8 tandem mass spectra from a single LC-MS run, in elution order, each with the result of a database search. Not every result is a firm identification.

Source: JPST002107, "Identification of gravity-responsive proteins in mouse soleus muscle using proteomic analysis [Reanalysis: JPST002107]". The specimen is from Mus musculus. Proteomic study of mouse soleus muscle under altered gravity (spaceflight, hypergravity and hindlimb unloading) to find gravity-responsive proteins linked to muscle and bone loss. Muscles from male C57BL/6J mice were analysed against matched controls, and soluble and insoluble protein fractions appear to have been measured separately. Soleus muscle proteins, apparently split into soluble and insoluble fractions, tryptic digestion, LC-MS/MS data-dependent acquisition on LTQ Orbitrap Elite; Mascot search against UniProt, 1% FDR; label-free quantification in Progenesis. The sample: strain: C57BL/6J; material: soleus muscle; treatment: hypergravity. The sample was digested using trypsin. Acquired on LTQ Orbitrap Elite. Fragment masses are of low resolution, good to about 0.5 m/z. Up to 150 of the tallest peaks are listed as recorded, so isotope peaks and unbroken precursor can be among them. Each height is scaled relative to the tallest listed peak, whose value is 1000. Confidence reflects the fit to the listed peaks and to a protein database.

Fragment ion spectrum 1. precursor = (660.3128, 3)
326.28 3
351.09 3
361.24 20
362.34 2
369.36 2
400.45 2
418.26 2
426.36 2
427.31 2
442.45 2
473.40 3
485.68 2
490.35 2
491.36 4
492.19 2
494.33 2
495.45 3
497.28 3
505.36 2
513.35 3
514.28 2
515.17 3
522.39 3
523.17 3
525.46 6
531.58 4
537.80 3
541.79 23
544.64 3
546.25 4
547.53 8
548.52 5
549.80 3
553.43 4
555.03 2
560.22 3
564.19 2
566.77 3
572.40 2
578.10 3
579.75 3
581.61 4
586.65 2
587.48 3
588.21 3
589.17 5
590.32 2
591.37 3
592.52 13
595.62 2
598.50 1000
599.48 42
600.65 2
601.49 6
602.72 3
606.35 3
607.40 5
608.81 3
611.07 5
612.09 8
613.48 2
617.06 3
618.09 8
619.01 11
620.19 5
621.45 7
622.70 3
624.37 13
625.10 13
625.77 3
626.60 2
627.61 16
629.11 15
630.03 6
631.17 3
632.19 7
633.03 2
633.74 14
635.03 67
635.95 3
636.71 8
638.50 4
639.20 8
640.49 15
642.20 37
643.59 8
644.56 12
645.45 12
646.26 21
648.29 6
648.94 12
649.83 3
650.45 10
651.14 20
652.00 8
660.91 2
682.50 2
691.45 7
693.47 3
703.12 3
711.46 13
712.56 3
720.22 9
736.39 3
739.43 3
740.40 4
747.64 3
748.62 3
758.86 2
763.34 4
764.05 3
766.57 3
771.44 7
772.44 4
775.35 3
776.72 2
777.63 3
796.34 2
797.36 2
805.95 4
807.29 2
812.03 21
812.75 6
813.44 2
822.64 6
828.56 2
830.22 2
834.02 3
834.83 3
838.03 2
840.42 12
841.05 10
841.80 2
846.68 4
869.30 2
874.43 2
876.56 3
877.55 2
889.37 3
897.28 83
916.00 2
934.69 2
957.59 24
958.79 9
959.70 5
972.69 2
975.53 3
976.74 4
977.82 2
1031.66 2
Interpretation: unknown
Observed mass: 1977.917 Da

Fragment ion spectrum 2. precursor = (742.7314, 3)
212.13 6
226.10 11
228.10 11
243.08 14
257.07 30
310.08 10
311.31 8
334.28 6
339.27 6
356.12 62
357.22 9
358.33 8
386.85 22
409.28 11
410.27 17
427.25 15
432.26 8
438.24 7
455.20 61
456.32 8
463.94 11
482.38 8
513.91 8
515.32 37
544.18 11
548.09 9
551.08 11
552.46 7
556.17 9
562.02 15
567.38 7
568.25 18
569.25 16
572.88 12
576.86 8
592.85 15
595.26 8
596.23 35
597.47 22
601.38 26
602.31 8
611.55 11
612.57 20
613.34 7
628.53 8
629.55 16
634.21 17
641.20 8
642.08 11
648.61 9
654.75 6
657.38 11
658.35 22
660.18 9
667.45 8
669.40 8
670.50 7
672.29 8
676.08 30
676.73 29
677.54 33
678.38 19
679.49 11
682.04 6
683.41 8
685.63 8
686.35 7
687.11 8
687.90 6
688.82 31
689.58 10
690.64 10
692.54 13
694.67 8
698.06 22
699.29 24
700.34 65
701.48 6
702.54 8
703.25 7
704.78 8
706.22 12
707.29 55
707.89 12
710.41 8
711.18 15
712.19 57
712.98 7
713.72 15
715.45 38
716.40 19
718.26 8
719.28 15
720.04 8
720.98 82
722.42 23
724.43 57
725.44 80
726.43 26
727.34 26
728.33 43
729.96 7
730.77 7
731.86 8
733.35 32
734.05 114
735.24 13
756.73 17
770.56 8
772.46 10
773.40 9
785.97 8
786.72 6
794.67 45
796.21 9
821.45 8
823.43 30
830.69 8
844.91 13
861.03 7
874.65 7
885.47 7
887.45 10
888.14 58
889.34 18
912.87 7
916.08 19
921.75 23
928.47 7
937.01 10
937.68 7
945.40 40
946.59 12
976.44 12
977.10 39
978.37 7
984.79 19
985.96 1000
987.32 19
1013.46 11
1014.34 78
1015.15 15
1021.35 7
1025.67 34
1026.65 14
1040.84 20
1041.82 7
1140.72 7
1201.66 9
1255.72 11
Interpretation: AK[Carbamidomethyl]PVWYAGRDPAAAPATGNKK
Estimated confidence: low
Other contenders: [Carbamidomethyl]-AKPVWYAGRDPAAAPATGNKK - very low
These differ only in where the modification sits.
Observed mass: 2225.172 Da
Peak labels under the best match: 715.45 = y7, 1025.67 = y11, 677.54 = y14++ +GRD, 794.67 = y16++ +YA, 985.96 = y19++ +PVW, 257.07 = b2 +AK[Carbamidomethyl], 720.98 = b13++, 716.40 = y7 13C, 1026.65 = y11 13C

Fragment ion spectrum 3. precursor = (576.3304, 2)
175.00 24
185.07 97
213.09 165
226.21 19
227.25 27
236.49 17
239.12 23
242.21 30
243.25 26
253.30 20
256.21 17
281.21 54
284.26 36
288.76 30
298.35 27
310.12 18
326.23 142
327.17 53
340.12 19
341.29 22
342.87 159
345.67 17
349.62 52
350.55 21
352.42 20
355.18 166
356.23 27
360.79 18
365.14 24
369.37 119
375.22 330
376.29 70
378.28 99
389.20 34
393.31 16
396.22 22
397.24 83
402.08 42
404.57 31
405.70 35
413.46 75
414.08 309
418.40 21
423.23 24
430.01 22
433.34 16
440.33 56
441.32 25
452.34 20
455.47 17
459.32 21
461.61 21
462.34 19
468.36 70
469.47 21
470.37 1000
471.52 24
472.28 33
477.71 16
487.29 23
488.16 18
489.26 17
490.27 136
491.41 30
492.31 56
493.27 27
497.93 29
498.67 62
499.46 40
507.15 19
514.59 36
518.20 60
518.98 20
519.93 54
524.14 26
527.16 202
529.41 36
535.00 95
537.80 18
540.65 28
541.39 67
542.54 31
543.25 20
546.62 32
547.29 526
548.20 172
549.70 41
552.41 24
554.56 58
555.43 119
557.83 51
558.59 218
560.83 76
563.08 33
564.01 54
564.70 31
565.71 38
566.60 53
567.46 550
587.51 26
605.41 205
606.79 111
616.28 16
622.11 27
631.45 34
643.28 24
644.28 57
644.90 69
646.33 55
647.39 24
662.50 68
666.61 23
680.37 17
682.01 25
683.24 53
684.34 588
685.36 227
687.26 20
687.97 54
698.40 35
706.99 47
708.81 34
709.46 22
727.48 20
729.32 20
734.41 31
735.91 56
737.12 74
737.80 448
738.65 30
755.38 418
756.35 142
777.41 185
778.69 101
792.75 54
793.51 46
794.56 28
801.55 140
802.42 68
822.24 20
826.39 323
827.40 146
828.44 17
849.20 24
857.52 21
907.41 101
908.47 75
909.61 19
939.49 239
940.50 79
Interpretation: VLIAAHGN[Deamidated]SLR
Estimated confidence: high
Other contenders: nothing close
Monoisotopic mass: 1150.6459 Da | Observed mass: 1150.646 Da
Peak labels: 375.22 = y3 +SLR, 490.27 = y4 +N[Deamidated], 547.29 = y5 +G, 684.34 = y6 +H, 342.87 = y6++, 755.38 = y7 +A, 378.28 = y7++, 826.39 = y8 +A, 414.08 = y8++, 939.49 = y9 +I, 470.37 = y9++, 213.09 = b2 +VL, 326.23 = b3 +I, 397.24 = b4 +A, 468.36 = b5 +A, 605.41 = b6 +H, 777.41 = b8 +GN[Deamidated], 472.28 = y4-H2O, 185.07 = a2, 369.37 = a4 or y7-H2O++, 567.46 = precursor-H2O++, 376.29 = y3 13C, 469.47 = b5 13C, 491.41 = y4 13C, 548.20 = y5 13C, 685.36 = y6 13C, 756.35 = y7 13C, 827.40 = y8 13C, 940.50 = y9 13C

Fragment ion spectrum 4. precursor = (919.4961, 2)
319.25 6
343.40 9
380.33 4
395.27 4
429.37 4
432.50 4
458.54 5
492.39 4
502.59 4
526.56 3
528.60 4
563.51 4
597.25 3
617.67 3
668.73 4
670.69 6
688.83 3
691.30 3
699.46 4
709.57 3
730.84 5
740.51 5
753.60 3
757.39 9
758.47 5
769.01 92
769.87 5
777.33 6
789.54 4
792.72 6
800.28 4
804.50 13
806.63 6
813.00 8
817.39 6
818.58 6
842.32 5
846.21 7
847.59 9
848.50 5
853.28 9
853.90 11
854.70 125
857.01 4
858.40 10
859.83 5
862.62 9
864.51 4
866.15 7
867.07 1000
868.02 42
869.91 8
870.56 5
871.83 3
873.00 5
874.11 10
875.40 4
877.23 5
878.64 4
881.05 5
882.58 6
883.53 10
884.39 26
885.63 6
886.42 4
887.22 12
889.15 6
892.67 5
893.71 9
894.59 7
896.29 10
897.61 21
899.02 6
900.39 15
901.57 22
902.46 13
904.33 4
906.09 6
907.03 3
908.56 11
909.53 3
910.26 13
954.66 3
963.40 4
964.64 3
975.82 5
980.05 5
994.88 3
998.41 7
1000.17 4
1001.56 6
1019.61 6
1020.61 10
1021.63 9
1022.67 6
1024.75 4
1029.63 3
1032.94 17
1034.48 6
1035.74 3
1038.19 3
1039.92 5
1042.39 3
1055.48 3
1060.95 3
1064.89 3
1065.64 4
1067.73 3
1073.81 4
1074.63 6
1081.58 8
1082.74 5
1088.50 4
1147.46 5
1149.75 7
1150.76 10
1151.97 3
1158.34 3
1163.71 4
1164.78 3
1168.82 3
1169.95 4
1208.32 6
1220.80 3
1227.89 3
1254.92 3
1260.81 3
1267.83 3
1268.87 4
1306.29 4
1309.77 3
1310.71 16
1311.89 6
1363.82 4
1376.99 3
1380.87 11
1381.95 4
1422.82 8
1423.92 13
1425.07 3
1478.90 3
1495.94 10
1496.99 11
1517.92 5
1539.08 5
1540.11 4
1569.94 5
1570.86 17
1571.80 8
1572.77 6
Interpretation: [Carbamidomethyl]-IMNVIGEPIDERGPIK
Estimated confidence: very low
Other contenders: IM[Carbamidomethyl]NVIGEPIDERGPIK - very low
These differ only in where the modification sits.
Observed mass: 1836.978 Da
Peak labels under the best match: 769.01 = y14++

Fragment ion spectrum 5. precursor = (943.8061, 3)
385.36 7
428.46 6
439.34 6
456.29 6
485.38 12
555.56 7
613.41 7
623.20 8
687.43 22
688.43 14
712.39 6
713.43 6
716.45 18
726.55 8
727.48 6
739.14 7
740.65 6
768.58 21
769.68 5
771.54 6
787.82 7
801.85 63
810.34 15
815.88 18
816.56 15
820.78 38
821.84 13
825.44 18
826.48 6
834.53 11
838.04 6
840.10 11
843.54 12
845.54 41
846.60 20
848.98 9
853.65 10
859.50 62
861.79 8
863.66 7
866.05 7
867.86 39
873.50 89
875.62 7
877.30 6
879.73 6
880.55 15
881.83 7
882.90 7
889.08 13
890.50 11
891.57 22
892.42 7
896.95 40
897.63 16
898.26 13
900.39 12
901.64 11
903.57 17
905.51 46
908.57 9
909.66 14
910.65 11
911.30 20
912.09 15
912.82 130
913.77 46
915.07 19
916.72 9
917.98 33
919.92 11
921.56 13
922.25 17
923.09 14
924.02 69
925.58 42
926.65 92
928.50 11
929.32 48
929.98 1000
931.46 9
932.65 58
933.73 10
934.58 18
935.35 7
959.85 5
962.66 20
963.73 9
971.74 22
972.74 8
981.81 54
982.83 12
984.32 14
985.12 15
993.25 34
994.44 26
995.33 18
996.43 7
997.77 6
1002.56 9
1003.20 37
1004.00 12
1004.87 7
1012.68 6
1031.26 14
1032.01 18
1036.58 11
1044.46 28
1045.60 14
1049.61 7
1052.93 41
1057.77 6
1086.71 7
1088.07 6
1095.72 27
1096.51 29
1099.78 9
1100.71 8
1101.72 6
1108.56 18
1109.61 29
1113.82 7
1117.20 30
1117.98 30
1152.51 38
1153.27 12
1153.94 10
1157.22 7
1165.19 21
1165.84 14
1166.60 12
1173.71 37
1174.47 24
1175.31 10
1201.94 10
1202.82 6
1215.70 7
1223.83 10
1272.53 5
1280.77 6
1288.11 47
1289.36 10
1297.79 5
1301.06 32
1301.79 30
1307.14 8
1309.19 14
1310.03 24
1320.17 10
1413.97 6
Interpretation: [Carbamyl]-VLGDVIEVHGKHEERQDEHGFISR
Estimated confidence: very low
Other contenders: VLGDVIEVHGK[Carbamyl]HEERQDEHGFISR - very low
These differ only in where the modification sits.
Observed mass: 2828.396 Da
Peak labels under the best match: 845.54 = y7, 687.43 = y11++, 912.82 = y15++, 981.81 = y16++ +H, 1095.72 = y18++ +EV, 993.25 = b17++, 1044.46 = b10-H2O, 1173.71 = b11-NH3, 926.65 = b16-H2O++, 846.60 = y7 13C, 1045.60 = b10-H2O 13C

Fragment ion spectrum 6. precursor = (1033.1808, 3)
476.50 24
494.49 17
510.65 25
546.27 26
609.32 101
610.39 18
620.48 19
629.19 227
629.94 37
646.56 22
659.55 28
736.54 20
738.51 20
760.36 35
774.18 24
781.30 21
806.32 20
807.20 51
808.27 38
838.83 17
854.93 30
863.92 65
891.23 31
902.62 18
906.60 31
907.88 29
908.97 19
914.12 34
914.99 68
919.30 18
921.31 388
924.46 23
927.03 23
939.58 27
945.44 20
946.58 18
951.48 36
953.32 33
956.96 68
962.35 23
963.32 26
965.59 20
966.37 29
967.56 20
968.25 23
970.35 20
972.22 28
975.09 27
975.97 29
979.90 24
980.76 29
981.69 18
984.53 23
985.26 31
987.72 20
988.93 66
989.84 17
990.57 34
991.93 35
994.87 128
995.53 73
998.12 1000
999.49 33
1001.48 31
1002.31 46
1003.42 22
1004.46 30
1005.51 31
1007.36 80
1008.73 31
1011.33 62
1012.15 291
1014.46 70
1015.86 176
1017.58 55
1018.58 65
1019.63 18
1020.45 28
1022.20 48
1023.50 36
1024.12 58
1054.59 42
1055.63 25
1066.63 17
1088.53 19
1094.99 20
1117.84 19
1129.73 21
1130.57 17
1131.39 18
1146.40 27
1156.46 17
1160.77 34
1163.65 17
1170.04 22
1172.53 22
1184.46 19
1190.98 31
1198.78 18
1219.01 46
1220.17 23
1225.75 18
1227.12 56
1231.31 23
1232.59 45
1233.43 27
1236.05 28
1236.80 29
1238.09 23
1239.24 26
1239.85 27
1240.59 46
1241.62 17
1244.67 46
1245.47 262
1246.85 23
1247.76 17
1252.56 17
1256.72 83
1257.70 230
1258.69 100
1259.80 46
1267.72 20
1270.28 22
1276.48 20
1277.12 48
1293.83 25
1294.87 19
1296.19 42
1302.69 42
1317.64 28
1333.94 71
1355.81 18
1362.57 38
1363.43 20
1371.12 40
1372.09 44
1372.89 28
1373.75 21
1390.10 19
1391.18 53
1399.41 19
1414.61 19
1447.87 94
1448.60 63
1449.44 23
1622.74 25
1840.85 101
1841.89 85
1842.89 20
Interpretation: DIKHDPSLQPWSASYDPGSAK[Carboxymethyl]TILNNGK
Estimated confidence: moderate
Other contenders: nothing close
Observed mass: 3096.521 Da
Peak labels: 945.44 = y8, 1160.77 = y11 +GSA, 1257.70 = y12 +P, 629.19 = y12++, 1622.74 = y15 +SYD, 1245.47 = y23++, 994.87 = y27+++, 609.32 = b5, 906.60 = b8 +PSL, 1317.64 = b11 +QPW, 1840.85 = b16, 921.31 = b16++, 998.12 = b18++ +PG, 1447.87 = b26++, 610.39 = b5 13C, 1258.69 = y12 13C, 1841.89 = b16 13C

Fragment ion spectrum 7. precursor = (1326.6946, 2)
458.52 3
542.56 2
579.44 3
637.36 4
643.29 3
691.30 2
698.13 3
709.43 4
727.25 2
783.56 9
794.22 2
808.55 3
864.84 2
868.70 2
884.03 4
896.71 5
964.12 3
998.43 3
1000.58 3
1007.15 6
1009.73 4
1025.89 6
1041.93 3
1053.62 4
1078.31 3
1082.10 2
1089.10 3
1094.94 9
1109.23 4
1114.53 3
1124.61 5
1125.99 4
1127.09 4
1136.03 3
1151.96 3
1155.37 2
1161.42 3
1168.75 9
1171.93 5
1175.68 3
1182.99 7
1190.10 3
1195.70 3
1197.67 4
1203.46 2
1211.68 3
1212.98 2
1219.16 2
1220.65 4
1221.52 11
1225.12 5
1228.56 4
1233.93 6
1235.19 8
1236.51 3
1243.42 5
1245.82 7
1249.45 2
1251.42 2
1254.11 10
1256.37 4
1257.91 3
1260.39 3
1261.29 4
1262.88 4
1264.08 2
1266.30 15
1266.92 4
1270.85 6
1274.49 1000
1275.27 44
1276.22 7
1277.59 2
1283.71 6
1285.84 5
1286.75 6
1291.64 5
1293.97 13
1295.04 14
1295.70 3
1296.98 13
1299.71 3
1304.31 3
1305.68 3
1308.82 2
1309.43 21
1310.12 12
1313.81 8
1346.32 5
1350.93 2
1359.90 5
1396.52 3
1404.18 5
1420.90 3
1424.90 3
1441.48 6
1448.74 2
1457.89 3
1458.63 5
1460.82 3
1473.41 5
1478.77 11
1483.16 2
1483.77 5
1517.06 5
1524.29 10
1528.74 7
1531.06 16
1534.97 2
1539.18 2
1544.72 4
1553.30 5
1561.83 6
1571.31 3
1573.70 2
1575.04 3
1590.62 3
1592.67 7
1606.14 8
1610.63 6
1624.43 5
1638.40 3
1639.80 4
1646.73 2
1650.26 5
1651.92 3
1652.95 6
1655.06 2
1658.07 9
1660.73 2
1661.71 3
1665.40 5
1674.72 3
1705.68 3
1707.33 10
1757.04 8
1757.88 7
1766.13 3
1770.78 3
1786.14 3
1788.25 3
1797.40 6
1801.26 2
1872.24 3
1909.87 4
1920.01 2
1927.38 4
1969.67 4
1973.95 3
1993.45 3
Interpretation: [Carbamidomethyl]-VIHDNFGIVEGLMTTVHAITATQK
Estimated confidence: very low
Other contenders: VIHDNFGIVEGLMTTVH[Carbamidomethyl]AITATQK - very low; VIHDNFGIVEGLM[Carbamidomethyl]TTVHAITATQK - very low; VIH[Carbamidomethyl]DNFGIVEGLMTTVHAITATQK - very low
These differ only in where the modification sits.
Observed mass: 2651.375 Da
Peak labels under the best match: no ion series assigned

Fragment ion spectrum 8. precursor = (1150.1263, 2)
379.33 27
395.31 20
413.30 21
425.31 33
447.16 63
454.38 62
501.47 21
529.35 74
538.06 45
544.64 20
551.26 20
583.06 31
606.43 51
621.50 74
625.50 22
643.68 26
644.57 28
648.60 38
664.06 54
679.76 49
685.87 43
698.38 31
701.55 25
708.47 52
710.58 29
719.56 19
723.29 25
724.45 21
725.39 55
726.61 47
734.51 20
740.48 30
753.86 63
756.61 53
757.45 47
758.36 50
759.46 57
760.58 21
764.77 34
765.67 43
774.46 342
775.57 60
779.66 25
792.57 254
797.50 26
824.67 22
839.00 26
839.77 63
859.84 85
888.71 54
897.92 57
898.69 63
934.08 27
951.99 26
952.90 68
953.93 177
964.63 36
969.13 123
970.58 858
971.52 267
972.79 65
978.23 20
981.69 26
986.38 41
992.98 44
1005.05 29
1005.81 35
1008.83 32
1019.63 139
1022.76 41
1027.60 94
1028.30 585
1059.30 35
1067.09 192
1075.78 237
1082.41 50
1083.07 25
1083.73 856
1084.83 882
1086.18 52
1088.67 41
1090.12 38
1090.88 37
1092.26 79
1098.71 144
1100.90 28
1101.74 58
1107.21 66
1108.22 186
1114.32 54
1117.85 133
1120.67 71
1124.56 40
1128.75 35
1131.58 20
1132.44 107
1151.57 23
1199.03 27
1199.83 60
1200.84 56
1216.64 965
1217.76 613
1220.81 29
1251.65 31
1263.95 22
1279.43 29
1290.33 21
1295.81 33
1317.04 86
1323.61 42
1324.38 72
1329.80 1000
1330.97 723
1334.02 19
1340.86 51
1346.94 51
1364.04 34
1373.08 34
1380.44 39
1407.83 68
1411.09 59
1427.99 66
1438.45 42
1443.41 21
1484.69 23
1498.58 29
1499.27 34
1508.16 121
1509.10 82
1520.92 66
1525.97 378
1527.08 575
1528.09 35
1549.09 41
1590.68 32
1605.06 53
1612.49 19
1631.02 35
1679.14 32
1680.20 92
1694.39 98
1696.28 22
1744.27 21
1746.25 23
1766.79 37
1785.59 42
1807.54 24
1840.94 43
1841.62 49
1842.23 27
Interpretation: HIADLAGNPDLVLPVPAFNVIN
Estimated confidence: very high
Other contenders: nothing close
Monoisotopic mass: 2298.2372 Da | From protein: Beta-enolase (Eno3, P21550) | Observed mass: 2298.238 Da
Peak labels: 606.43 = y5, 774.46 = y7 +PA, 970.58 = y9 +PV, 1083.73 = y10 +L, 1295.81 = y12 +LV, 1508.16 = y14 +PD, 1679.14 = y16 +GN, 621.50 = b6, 792.57 = b8 +GN, 1117.85 = b11 +PDL, 1216.64 = b12 +V, 1329.80 = b13 +L, 1525.97 = b15 +PV, 1027.60 = b20++, 969.13 = b19-H2O++, 971.52 = y9 13C, 1217.76 = b12 13C, 1330.97 = b13 13C, 1509.10 = y14 13C